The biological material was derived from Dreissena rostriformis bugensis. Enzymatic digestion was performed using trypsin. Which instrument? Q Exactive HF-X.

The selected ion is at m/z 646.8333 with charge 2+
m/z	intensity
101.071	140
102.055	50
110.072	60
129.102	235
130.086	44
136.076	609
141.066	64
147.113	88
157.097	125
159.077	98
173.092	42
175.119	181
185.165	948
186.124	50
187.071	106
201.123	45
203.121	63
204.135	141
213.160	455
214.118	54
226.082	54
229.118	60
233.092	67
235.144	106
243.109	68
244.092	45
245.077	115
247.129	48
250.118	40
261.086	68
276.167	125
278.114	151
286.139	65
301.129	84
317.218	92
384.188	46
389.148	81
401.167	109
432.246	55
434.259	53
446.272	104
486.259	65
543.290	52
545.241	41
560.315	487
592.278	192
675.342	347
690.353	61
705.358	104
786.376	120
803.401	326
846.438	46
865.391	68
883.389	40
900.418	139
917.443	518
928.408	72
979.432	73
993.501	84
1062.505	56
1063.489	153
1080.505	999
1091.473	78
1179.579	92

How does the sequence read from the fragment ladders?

The precursor is at m/z 646.8333, its charge is 2+, and its neutral mass is 1291.652 Da.

y ions: C-terminus first, starting mass water plus a proton (19.018):
y1 175.119: +156.101 = R
y2 276.167: +101.048 = T
y4 446.272: +170.105 = a gap consistent with A + V, or G + L/I
y5 560.315: +114.043 = N
y6 675.342: +115.027 = D
y7 803.401: +128.059 = Q
y8 917.443: +114.042 = N
y9 1080.505: +163.062 = Y
y10 1179.579: +99.074 = V
Remainder from the last y ion to MH+: 113.08 = L/I

Putting the steps together: LVYNQDN[170.105 Da]TR. This is not a full sequence. L is written for L/I.

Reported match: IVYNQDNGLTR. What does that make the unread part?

170.105: GL, 170.106 by calculation
Calculated mass 1291.652 Da; observed 1291.652 Da.

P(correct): 0.99
Fragment matches: 101.071 immonium Q | 136.076 immonium Y | 175.119 y1 | 185.165 a2 | 213.160 b2 | 243.109 int(NQ) | 244.092 int(QD) | 250.118 int(YN-CO) | 276.167 y2 | 278.114 int(YN) | 446.272 y4 | 543.290 y5-NH3 | 560.315 y5 | 675.342 y6 | 786.376 y7-NH3 | 803.401 y7 | 900.418 y8-NH3 | 917.443 y8 | 1062.505 y9-H2O | 1063.489 y9-NH3 | 1080.505 y9 | 1179.579 y10